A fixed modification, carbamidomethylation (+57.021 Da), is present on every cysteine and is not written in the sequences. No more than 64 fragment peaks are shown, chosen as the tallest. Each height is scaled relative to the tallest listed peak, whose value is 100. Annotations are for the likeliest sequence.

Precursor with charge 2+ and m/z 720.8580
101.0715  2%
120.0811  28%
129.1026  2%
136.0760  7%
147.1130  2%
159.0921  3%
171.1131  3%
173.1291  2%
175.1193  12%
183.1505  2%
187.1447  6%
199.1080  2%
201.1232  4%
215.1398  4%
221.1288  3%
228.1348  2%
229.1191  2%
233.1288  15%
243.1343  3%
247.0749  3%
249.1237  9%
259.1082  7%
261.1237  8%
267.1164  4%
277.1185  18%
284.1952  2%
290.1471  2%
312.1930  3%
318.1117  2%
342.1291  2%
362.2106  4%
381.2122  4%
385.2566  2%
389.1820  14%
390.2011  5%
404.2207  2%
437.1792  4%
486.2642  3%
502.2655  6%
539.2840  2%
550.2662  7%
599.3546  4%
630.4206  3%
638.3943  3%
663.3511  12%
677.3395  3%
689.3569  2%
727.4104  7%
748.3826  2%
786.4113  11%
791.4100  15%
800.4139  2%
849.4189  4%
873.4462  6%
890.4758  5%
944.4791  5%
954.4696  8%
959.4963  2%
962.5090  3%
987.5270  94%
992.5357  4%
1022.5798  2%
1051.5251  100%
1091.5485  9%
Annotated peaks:
101.0715	immonium Q
120.0811	immonium F
136.0760	immonium Y
175.1193	y1
233.1288	internal PY-CO
249.1237	a2
259.1082	b2-H2O
261.1237	internal PY
277.1185	b2
290.1471	y2
362.2106	a3
389.1820	internal PYQ
390.2011	b3
437.1792	y3
486.2642	y4-CH4SO
502.2655	internal IPYQ
550.2662	y4
599.3546	y5-CH4SO
663.3511	y5
727.4104	y6-CH4SO
791.4100	y6
873.4462	b7-H2O
890.4758	y7-CH4SO
954.4696	y7
987.5270	b8-NH3
1051.5251	y8
Proposed sequence: [Formyl]-TFIPYQLLM[Oxidation]DR
Chance of being right: 80%
Also possible: T[Formyl]FIPYQLLM[Oxidation]DR - 5%
Localization is not certain.
Protein match: Siderophore iron transporter (SMACR_06384, A0A8S8ZNW5)
Species: Sordaria macrospora
Measured neutral mass: 1439.701 Da

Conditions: Organism(s): Sordaria macrospora. Recorded for this sample: material: mycelium; medium: biomalt maize medium (BMM), liquid; time: 3 days growth; extract: anti-TagRFP-T pulldown, in-gel tryptic digest. Peptides were generated by digestion with trypsin. Analysis was carried out on Q Exactive HF. Fragment peaks have been charge-reduced to 1+ wherever their charge could be determined.